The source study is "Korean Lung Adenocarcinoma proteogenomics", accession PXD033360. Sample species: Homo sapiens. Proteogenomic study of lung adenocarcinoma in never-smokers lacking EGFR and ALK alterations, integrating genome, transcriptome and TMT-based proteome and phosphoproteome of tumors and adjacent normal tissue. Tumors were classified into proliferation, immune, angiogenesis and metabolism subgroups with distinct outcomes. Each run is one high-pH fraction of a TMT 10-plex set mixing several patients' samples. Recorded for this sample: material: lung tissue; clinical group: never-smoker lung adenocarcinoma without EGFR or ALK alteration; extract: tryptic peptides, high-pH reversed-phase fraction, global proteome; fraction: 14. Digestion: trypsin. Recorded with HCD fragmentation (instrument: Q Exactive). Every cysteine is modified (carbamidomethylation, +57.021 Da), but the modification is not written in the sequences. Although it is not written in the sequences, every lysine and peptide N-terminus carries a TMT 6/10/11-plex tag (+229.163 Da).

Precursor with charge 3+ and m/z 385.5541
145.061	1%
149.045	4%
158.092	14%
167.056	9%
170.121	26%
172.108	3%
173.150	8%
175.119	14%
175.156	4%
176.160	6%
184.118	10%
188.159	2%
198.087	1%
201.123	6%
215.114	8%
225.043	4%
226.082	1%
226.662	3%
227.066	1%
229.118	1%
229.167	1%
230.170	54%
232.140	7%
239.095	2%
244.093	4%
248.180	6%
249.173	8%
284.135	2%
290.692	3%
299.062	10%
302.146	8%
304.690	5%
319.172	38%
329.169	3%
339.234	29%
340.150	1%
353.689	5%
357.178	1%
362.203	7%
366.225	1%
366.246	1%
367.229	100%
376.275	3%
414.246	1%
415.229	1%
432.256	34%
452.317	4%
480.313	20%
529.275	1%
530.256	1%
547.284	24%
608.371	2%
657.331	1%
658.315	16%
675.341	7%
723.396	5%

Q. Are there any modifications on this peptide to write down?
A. None.

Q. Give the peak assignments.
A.
175.119  y1+
232.140  y2+
319.172  y3+
432.256  y4+
547.284  y5+
675.341  y6+
367.229  b1+
184.118  b1++
480.313  b2+
608.371  b3+
304.690  b3++
723.396  b4+
362.203  b4++
158.092  y1-NH3+
215.114  y2-NH3+
302.146  y3-NH3+
414.246  y4-H2O+
415.229  y4-NH3+
529.275  y5-H2O+
530.256  y5-NH3+
657.331  y6-H2O+
658.315  y6-NH3+
329.169  y6-H2O++
353.689  b4-NH3++
339.234  a1+
452.317  a2+
145.061  SG internal
201.123  LS internal
229.118  DL internal
244.093  QD internal
357.178  LQD internal
230.170  intact tag

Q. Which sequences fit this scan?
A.
- HLQDLSGR | 99%

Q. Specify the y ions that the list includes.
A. y1, y2, y3, y4, y5 and y6.

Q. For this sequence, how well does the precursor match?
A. Against the calculated m/z of 385.5542, the error is -0.2 ppm.

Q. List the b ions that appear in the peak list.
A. b1, b2, b3 and b4.